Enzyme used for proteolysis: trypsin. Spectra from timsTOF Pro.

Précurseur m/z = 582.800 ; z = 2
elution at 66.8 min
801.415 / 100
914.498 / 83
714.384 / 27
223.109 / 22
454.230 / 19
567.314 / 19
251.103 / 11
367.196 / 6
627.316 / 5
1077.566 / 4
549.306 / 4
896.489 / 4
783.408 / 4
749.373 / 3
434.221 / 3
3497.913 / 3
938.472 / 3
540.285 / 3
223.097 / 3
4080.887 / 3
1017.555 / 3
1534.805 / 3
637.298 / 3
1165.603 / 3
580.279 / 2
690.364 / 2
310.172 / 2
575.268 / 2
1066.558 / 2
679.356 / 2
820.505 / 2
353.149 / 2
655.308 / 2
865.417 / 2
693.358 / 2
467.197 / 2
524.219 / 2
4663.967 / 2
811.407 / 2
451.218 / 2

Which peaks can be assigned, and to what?
367.196 is y3; 454.230 is y4; 567.314 is y5; 714.384 is y6; 801.415 is y7; 914.498 is y8; 1077.566 is y9; 251.103 is b2; 451.218 is b4; 549.306 is y5-H2O; 783.408 is y7-H2O; 896.489 is y8-H2O; 580.279 is b5-H2O; 693.358 is b6-H2O; 223.109 is a2

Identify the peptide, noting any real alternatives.
SYLSFLSGYK
Confidence: 0.99

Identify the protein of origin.
AAA+ ATPase domain-containing protein (EDS130_LOCUS8074, A0A813XL64, Adineta ricciae), residues 3156 to 3165; the same sequence is also encoded elsewhere (other genes: 6).